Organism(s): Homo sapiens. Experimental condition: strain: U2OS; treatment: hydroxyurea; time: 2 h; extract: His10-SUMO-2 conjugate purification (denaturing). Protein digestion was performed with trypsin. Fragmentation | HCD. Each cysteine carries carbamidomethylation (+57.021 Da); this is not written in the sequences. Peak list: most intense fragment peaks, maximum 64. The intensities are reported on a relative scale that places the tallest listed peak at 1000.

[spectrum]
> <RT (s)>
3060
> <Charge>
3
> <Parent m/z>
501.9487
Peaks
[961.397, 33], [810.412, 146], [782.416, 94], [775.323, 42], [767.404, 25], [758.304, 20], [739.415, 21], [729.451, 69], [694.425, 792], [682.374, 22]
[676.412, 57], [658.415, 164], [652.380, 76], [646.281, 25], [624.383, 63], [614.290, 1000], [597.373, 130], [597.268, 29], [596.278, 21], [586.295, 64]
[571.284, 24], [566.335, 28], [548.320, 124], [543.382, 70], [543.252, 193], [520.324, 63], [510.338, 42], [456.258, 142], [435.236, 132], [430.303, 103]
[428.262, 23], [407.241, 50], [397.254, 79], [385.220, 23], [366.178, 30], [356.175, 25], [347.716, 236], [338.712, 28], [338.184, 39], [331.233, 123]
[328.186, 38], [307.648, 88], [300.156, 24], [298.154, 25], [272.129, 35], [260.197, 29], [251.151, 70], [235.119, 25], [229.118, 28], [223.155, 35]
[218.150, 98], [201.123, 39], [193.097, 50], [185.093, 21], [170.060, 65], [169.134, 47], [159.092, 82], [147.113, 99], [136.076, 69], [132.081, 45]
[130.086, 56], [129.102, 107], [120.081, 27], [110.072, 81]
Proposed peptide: (carb)-DVREAPVPSLHLK
Chance of being right: 0.99
PTMs: carbamylation on the N-terminus; Formula: C66H110N20O20; Theoretical neutral mass: 1502.8205 Da; Precursor mass error: +2.5 ppm; Protein: Adipose-secreted signaling protein (ADISSP, Q9GZN8); Species: Homo sapiens
Explained peaks: 110.07: Imm-H; 129.10: y1-18; 130.09: y1-17; 147.11: y1; 185.09: int PS; 201.12: int SL; 223.16: int LH-28; 251.15: int LH; 260.20: y2; 272.13: b4^2+; 307.65: b5^2+; 338.18: int SLH; 338.71: y6-18^2+; 347.72: y6^2+; 356.18: b6^2+; 385.22: int VRE; 397.25: y3; 435.24: int PSLH; 456.26: int VREA; 510.34: y4; 543.25: b4; 548.32: int PSLHL; 586.30: a5; 596.28: b5-18; 597.27: b5-17; 597.37: y5; 614.29: b5; 676.41: y6-18; 694.43: y6; 782.42: a7; 810.41: b7